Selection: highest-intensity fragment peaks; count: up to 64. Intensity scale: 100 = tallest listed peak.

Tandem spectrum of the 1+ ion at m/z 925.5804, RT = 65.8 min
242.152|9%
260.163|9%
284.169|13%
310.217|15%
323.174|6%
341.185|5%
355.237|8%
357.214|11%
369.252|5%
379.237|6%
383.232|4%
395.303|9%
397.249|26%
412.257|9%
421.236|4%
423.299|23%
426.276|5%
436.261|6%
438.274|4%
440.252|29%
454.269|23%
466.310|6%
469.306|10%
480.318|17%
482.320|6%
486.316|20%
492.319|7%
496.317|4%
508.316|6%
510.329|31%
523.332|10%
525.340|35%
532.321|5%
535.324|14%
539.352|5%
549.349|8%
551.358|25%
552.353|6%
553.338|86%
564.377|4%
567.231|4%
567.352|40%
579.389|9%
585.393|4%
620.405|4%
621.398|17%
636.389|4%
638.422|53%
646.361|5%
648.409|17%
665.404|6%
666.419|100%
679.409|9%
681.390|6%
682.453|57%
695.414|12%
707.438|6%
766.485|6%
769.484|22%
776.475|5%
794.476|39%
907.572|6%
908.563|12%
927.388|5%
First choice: GVSPVLLQL
Reliability: high
Other contenders: none close
Monoisotopic mass: 924.5644 Da
Precursor error: +9.4 ppm
Matched intensity: 65%
Bonds covered: 7 of 8
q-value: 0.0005
Source protein: E3 ubiquitin-protein ligase UBR4 (UBR4, Q5T4S7)
Residues: 3314-3322
Taxon: Homo sapiens
Precursor neutral mass: 924.573 Da
Peak assignments: 666.419 (b7) | 553.338 (b6) | 682.453 (y6) | 638.422 (a7) | 794.476 (b8) | 525.340 (a6) | 440.252 (b5) | 397.249 (internal SPVL) | 551.358 (internal PVLLQ) | 423.299 (internal PVLL) | 769.484 (y7) | 648.409 (b7-H2O) | 310.217 (internal PVL) | 535.324 (b6-H2O) | 908.563 (precursor-NH3) | 469.306 (y4-NH3) | 412.257 (a5) | 242.152 (y2-H2O) | 260.163 (y2) | 355.237 (y3-H2O) | 552.353 (internal PVLLQ isotope) | 766.485 (a8) | 907.572 (precursor-H2O) | 323.174 (b4-H2O) | 341.185 (b4) | 776.475 (b8-H2O) | 585.393 (y5) | 383.232 (internal VSPV)

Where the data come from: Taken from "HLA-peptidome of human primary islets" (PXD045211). Sample organism: Homo sapiens. Experimental condition: material: pancreatic islets; clinical group: non-diabetic donor; treatment: none (untreated); extract: HLA class I-bound peptides (W6/32 immunoprecipitation). Digestion protocol: none (no protease). These spectra were measured on timsTOF SCP.